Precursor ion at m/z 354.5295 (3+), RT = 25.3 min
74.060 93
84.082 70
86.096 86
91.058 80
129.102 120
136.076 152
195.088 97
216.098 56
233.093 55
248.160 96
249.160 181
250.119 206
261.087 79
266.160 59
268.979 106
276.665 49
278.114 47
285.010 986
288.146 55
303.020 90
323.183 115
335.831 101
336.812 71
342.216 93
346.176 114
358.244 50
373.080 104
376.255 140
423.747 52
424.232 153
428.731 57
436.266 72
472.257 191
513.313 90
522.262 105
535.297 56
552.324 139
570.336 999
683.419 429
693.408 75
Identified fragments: [(74.060, "y1^2"), (248.160, "y2"), (376.255, "y3"), (513.313, "y4"), (570.336, "y5"), (683.419, "y6"), (342.216, "y6^2"), (423.747, "y7^2"), (216.098, "b2"), (129.102, "y1-18"), (358.244, "y3-18"), (552.324, "y5-18"), (276.665, "y5-18^2"), (472.257, "y8-17^2"), (195.088, "int(GH)"), (250.119, "int(NY-28)"), (266.160, "int(HK)"), (278.114, "int(NY)"), (323.183, "int(GHK)"), (424.232, "int(GHKT)"), (436.266, "int(IGHK)"), (84.082, "immonium K-17"), (86.096, "immonium L/I"), (136.076, "immonium Y")]
Proposed peptide: TNYIGHKTK
Conf.: 99%
Runners-up: none in contention
Mods: none; Formula: C47H76N14O14; Theoretical neutral mass: 1060.5665 Da; Precursor mass error: +0.1 ppm; Backbone bonds with an ion: 7 of 8; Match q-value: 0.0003; From protein: Thrombospondin-1 (Thbs1, P35441); Organism: Mus musculus; Measured neutral mass: 1060.567 Da; Order not shown by the fragments: T1-N2

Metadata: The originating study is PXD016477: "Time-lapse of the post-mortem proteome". The sample was obtained from Mus musculus. Recorded for this sample: strain: CBB6F1; material: mandible (dentary); genotype: wild type; treatment: post-mortem at 21 °C; time: 24 h post-mortem. The digest was prepared with trypsin. The mass spectrometer used for acquisition was Q Exactive.